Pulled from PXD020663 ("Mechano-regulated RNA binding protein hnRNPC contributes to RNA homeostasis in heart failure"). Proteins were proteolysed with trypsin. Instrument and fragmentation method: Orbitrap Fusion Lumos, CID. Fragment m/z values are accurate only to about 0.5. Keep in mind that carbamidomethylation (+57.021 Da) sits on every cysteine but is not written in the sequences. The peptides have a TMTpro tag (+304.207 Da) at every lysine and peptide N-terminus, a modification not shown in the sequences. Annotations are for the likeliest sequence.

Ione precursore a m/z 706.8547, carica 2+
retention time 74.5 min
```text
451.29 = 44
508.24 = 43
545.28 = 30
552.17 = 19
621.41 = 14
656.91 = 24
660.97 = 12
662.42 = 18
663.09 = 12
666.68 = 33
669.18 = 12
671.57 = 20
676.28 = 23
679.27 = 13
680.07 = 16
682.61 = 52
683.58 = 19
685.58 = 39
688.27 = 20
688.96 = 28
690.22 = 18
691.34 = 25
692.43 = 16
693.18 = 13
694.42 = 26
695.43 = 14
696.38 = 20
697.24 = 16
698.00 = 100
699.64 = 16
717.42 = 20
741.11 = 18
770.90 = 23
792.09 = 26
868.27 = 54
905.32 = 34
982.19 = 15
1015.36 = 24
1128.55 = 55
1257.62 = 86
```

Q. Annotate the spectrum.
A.
545.28  y4
717.42  y6 +GD
696.38  b3 +DYL
1015.36  b6 +GDF
1128.55  b7 +I
1257.62  b8 +E
698.00  precursor-H2O^2

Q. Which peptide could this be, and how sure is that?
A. DYLGDFIEH
Certainty: 95%

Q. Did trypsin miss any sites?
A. No site was missed.

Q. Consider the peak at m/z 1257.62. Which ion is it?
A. What appears at m/z 1257.62 is b8, namely the first 8 residues (DYLGDFIE), charge 1+.